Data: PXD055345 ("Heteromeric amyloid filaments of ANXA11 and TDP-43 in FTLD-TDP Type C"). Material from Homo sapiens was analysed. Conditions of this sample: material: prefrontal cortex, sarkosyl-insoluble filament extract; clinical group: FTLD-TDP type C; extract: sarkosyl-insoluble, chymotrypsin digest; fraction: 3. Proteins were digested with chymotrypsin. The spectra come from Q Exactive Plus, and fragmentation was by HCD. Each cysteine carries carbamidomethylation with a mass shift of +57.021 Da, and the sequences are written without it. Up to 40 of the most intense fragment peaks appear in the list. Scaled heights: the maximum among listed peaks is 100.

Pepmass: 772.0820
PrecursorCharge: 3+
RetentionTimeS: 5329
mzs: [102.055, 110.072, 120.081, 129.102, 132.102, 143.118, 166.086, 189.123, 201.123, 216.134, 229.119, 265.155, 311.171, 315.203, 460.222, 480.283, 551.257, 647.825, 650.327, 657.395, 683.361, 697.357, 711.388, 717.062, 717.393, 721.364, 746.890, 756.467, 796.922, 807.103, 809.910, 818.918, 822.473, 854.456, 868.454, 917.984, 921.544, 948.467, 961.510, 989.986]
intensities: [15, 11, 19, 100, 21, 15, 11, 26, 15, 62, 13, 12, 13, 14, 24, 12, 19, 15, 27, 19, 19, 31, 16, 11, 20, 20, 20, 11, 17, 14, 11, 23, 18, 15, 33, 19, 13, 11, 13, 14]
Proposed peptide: VENAHVAGKTTGEVVSGVVSKVF
P(correct): 99%
Elemental formula: C102H168N28O33 | Theoretical neutral mass: 2313.2329 Da | Mass error: -3.8 ppm | Intensity explained: 55% | Cleavages seen: 13 of 22 | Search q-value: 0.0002 | Source protein: Cytoskeleton-associated protein 5 (CKAP5, Q14008) | Position in protein: 76-98
Fragment assignments: int(SK) (216.134), b18^2 (868.454), b14^2 (697.357), b6 (650.327), b17^2 (818.918), b15^2 (746.890), b7 (721.364), Imm-F (120.081), b5 (551.257), b19^2 (917.984), y8 (822.473), a2 (201.123), Imm-E (102.055), b13^2 (647.825), int(VSK) (315.203), y9 (921.544), b2 (229.119), b20^2 (961.510), y4 (480.283), y2 (265.155), b17-H2O^2 (809.910), y1 (166.086), Imm-H (110.072)